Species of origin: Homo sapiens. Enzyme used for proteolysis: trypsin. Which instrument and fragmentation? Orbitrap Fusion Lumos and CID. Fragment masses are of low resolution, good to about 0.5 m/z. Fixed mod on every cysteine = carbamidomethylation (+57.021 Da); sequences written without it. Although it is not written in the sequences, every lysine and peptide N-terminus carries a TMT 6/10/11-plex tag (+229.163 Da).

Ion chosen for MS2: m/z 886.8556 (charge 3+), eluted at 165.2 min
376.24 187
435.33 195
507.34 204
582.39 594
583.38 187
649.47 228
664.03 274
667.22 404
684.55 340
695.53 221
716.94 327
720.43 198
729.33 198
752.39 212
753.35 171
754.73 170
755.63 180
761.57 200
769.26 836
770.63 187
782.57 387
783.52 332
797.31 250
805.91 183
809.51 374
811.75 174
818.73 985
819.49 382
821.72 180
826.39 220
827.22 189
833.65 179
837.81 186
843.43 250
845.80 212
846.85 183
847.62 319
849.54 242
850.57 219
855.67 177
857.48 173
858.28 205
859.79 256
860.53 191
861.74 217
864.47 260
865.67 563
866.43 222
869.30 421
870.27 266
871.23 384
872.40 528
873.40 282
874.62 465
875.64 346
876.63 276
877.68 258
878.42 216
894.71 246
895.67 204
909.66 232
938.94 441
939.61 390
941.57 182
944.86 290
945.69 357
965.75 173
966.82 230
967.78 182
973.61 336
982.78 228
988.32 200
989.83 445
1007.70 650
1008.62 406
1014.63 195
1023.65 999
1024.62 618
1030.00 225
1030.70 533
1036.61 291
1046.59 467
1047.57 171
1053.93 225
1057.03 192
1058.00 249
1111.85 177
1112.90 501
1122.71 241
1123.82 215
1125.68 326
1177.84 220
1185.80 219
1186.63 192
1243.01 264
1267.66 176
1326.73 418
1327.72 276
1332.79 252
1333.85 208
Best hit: VILEPLIGDM(+15.99)PLVGALSIFFLR
Confidence: very strong, 99%
Next best: none
Elemental formula: C124[13C]4H209N26[15N]O31S
Precursor mass error: +0.6 ppm
Matched intensity: 36%
Bond coverage: 11 of 21
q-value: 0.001
Source protein: Extended synaptotagmin-2 (ESYT2, A0FGR8)
Protein's organism: Homo sapiens
Neutral mass: 2657.545 Da
Residues whose order the peaks leave open: V1-E4, P5-L6, G8-M10, P11-L12, G14-L16, F20-L21
What each peak is: 435.33 -> y3 | 582.39 -> y4 | 695.53 -> y5 | 782.57 -> y6 | 1023.65 -> y9 | 1122.71 -> y10 | 1332.79 -> y12 | 667.22 -> y12++ | 988.32 -> y18++ | 684.55 -> b4 | 894.71 -> b6 | 1007.70 -> b7 | 1326.73 -> b10 | 769.26 -> b12++ | 818.73 -> b13++ | 982.78 -> b17++ | 1112.90 -> b19++ | 1243.01 -> b21++ | 809.51 -> b13-H2O++ | 973.61 -> b17-H2O++ | 583.38 -> y4 isotope | 1008.62 -> b7 isotope | 1024.62 -> y9 isotope | 1123.82 -> y10 isotope | 1327.72 -> b10 isotope | 1333.85 -> y12 isotope